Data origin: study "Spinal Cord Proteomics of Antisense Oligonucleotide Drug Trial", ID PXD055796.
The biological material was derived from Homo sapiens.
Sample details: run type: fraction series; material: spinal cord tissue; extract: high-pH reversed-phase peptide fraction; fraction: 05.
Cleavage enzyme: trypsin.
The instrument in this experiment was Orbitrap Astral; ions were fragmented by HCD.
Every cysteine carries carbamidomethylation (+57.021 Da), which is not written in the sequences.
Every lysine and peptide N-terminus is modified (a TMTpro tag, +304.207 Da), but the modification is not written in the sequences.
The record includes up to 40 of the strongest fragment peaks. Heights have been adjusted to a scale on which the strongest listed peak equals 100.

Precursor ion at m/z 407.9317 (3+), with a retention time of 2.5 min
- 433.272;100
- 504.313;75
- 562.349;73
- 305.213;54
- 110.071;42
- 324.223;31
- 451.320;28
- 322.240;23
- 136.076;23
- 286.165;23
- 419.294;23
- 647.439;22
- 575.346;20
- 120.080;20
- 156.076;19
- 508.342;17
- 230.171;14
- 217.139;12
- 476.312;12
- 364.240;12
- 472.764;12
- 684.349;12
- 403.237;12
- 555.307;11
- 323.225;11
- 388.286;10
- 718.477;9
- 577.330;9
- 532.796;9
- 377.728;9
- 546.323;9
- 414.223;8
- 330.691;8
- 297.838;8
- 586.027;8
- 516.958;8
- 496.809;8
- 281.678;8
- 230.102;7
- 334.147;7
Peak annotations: 305.21 [cleaved tag], 433.27 [b2], 451.32 [y1], 476.31 [a3], 504.31 [b3], 718.48 [y4]
Best match: GAAGLPK
Posterior probability: 0.80
Runners-up: other - 0.20
Neutral mass: 1220.773 Da